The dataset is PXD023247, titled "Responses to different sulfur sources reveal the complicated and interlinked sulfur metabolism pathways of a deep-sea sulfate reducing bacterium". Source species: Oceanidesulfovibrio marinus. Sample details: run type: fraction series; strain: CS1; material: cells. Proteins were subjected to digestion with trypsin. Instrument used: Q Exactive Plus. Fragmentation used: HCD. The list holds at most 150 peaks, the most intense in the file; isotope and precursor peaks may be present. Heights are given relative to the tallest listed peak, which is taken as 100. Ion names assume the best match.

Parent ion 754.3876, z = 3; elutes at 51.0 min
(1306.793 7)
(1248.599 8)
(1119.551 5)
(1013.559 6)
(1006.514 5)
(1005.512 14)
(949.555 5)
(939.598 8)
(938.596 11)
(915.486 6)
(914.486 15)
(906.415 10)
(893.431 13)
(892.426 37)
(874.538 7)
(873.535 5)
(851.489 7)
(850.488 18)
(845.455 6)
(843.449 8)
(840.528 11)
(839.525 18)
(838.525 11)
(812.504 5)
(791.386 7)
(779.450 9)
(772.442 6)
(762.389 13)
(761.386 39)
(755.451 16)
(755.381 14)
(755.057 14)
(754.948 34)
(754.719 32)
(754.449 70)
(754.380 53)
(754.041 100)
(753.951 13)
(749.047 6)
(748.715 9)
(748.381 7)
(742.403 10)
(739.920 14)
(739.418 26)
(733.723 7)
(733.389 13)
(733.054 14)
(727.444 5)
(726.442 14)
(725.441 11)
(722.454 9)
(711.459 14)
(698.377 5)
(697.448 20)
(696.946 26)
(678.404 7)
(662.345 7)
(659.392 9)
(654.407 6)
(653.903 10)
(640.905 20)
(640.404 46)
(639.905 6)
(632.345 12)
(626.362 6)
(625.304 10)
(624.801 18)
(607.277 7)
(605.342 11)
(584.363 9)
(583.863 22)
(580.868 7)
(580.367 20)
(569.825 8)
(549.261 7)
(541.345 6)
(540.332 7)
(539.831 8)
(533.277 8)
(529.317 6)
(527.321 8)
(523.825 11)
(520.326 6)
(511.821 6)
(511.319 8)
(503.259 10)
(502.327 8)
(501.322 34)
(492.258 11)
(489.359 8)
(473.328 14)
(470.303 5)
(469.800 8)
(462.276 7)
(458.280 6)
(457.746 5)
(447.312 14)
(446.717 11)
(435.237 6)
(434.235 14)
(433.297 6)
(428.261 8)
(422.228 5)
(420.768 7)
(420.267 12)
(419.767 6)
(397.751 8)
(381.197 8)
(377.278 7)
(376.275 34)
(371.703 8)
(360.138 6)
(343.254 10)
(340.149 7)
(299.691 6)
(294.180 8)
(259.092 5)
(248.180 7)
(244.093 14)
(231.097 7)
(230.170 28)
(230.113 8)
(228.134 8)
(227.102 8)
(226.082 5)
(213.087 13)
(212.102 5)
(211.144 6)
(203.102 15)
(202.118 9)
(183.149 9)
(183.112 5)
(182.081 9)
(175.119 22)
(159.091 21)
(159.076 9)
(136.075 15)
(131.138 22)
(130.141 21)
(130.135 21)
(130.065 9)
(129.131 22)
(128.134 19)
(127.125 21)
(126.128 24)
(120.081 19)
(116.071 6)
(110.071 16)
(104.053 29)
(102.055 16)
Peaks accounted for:
175.119: y1 +R
492.258: y4 +GM(+15.99)I
605.342: y5 +L
742.403: y6 +H
371.703: y6++
843.449: y7 +T
422.228: y7++
914.486: y8 +A
457.746: y8++
1013.559: y9 +V
533.277: b3 +(+229.16)-SSE
632.345: b4 +V
761.386: b5 +E
892.426: b6 +M
1005.512: b7 +L
1119.551: b8 +N
1248.599: b9 +E
428.261: y4-CH4SO
541.345: y5-CH4SO
678.404: y6-CH4SO
779.450: y7-CH4SO
850.488: y8-CH4SO
949.555: y9-CH4SO
733.389: a5
733.054: precursor-CH4SO+++
748.381: precursor-H2O+++
102.055: imm. E
104.053: imm. M
110.071: imm. H
230.170: cleaved tag
126.128: tag reporter
127.125: tag reporter
128.134: tag reporter
129.131: tag reporter
130.135: tag reporter
130.141: tag reporter
131.138: tag reporter
748.715: precursor-H2O+++ isotope
749.047: precursor-H2O+++ 2nd isotope
762.389: b5 isotope
851.489: y8-CH4SO isotope
893.431: b6 isotope
915.486: y8 isotope
1006.514: b7 isotope
Possible peptides:
- (+229.16)-SSEVEMLNEVATHLGM(+15.99)IR | 99%
Mods: a TMT 6/10/11-plex tag on the N-terminus and oxidation on M16 | Chemical formula: C92[13C]4H162N25[15N]O32S2 | Theoretical neutral mass: 2260.1394 Da | Bonds covered: 13 of 17 | From protein: Deoxyguanosinetriphosphate triphosphohydrolase (E8L03_12505, A0ABX6NGE6) | Location: 218-235 | Taxon: Oceanidesulfovibrio marinus | Cleavage: one end was not made by the enzyme | Stretches of unproven order: S1-E3, G15-I17